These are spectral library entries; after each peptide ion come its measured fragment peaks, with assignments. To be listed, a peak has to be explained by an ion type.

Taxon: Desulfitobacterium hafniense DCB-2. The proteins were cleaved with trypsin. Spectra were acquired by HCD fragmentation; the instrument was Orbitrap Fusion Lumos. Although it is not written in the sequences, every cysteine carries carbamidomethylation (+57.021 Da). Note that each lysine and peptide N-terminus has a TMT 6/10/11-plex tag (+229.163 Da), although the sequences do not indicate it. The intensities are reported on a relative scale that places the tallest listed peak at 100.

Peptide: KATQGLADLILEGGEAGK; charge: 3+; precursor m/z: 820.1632
'230.172': 15 tag ion
'433.301': 15 y2+
'444.294': 9 b4++
'472.803': 9 b5++
'504.340': 15 y3+
'529.348': 10 b6++
'564.869': 7 b7++
'622.380': 79 b8++
'622.882': 100 b8++ M+1
'678.920': 9 b9++
'679.425': 15 b9++ M+1
'679.927': 16 b9++ M+2
'690.403': 10 y5+
'747.427': 22 y6+
'876.470': 13 y7+
'989.550': 12 y8+
'990.560': 14 y8+ M+1
'1243.749': 13 b8+
Chance of being right: 99%

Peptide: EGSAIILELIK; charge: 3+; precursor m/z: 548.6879
'102.056': 3 E immonium
'199.182': 7 internal II-CO
'215.140': 9 internal LE-CO
'227.177': 4 internal II
'230.172': 12 tag ion
'243.135': 13 internal LE
'356.220': 3 internal ILE
'359.215': 4 b1+
'376.278': 62 y1+
'416.237': 2 b2+
'475.274': 2 a3+
'485.259': 2 b3-H2O+
'489.363': 56 y2+
'503.270': 10 b3+
'546.312': 8 a4+
'556.297': 3 b4-H2O+
'574.307': 58 b4+
'602.448': 28 y3+
'659.397': 12 a5+
'687.392': 100 b5+
'713.481': 5 y4-H2O+
'731.491': 22 y4+
'772.483': 3 a6+
'800.477': 59 b6+
'844.576': 8 y5+
'913.562': 11 b7+
'1042.605': 11 b8+
Chance of being right: 99%

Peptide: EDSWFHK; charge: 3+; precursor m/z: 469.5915
'110.072': 42 H immonium
'120.082': 69 F immonium
'159.093': 53 W immonium
'175.073': 2 internal DS-CO
'203.068': 2 internal DS
'230.172': 45 tag ion
'246.126': 2 internal SW-CO
'257.142': 3 internal FH-CO
'257.174': 45 y2++
'274.121': 2 internal SW
'285.137': 6 internal FH
'330.708': 6 y3++
'331.221': 4 a1+
'359.216': 10 b1+
'359.253': 3 y1-NH3+
'376.280': 100 y1+
'474.244': 61 b2+
'495.329': 2 y2-H2O+
'513.340': 60 y2+
'533.282': 18 a3+
'543.266': 10 b3-H2O+
'561.277': 68 b3+
'660.409': 15 y3+
'719.362': 42 a4+
'729.347': 5 b4-H2O+
'747.358': 31 b4+
'866.432': 11 a5+
'894.427': 11 b5+
Chance of being right: 99%

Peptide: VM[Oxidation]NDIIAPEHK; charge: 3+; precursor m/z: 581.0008
'110.072': 65 H immonium
'230.172': 100 tag ion
'257.173': 31 y2++
'301.246': 11 a1+
'312.690': 11 y3-H2O++
'329.241': 11 b1+
'370.222': 19 y4++
'376.279': 87 y1+
'476.278': 11 b2+
'513.339': 41 y2+
'641.352': 49 b4-CH4SO+
'642.384': 10 y3+
'705.350': 68 b4+
'739.436': 54 y4+
'754.436': 27 b5-CH4SO+
'810.474': 17 y5+
'818.435': 42 b5+
'867.521': 14 b6-CH4SO+
'931.521': 12 b6+
'938.559': 10 b7-CH4SO+
'1002.563': 10 b7+
Chance of being right: 99%

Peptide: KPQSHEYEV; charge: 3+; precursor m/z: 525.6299
'102.056': 20 E immonium
'110.072': 45 H immonium
'118.088': 8 y1+
'136.077': 58 Y immonium
'229.121': 27 y2-H2O+
'230.173': 23 tag ion
'265.121': 25 internal EY-CO
'293.116': 15 internal EY
'294.221': 9 b1++
'406.779': 28 b3++
'441.290': 17 b4-H2O++
'450.296': 93 b4++
'509.821': 8 b5-H2O++
'518.826': 100 b5++
'579.259': 7 internal PQSHE
'583.348': 77 b6++
'587.436': 17 b1+
'664.881': 9 b7++
'665.382': 12 b7++ M+1
'899.583': 7 b4+
Chance of being right: 99%

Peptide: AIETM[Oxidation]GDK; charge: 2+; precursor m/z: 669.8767
'230.171': 54 tag ion
'273.214': 10 a1+
'301.209': 18 b1+
'376.279': 27 y1+
'386.300': 9 a2+
'414.295': 15 b2+
'515.342': 3 a3+
'543.338': 14 b3+
'548.329': 8 y3+
'616.391': 5 a4+
'631.366': 6 y4-CH4SO+
'637.877': 100 p-CH4SO++
'644.387': 5 b4+
'727.424': 2 b5-CH4SO+
'732.414': 9 y5-CH4SO+
'861.458': 10 y6-CH4SO+
'899.474': 13 b7-CH4SO+
'974.542': 9 y7-CH4SO+
Chance of being right: 99%